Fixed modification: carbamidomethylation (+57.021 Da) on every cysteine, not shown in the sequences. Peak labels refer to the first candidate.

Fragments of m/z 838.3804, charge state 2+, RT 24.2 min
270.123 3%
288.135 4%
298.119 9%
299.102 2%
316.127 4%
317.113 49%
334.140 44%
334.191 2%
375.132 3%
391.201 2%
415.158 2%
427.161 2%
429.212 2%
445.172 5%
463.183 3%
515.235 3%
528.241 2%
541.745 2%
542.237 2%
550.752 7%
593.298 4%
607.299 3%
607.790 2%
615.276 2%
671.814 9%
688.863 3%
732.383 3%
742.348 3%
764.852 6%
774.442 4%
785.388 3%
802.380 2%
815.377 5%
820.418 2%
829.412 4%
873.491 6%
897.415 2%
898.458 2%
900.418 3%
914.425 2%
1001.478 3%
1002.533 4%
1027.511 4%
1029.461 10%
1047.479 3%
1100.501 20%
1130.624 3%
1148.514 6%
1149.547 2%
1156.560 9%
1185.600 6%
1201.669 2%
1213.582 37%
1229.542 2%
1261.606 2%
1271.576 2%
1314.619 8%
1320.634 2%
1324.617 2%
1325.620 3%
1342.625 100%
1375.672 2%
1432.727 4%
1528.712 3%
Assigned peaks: 334.14 = y2 +WE | 463.18 = y3 +E | 1047.48 = y8 | 1148.51 = y9 +T | 1261.61 = y10 +I | 415.16 = b5 | 528.24 = b6 +I | 785.39 = b8 +TR | 900.42 = b9 +D | 1029.46 = b10 +E | 515.24 = b10++ | 1100.50 = b11 +A | 550.75 = b11++ | 1213.58 = b12 +L | 607.30 = b12++ | 1342.63 = b13 +E | 671.81 = b13++ | 1528.71 = b14 +W | 764.85 = b14++ | 316.13 = y2-H2O | 445.17 = y3-H2O | 541.75 = b11-H2O++ | 542.24 = b11-NH3++ | 1324.62 = b13-H2O | 429.21 = int LEW | 1325.62 = b13-H2O M+1
Top hit: ADGGNITRDEALEWE
Certainty: very strong
Molecular formula: C70H106N20O28; Monoisotopic mass: 1674.7485 Da; Error: -1.4 ppm; Share of listed intensity explained: 62%; Cleavages seen: 10 of 14; Taxon: Myxococcus xanthus; Measured neutral mass: 1674.746 Da; Termini: one end was not made by the enzyme; Stretches of unproven order: A1-N5

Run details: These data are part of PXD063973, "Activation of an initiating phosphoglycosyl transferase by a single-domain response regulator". Sample from Myxococcus xanthus DK 1622. Sample details: strain: DK1622 background; material: cells. Proteolytic enzyme: trypsin. These are HCD spectra acquired on Orbitrap Exploris 480.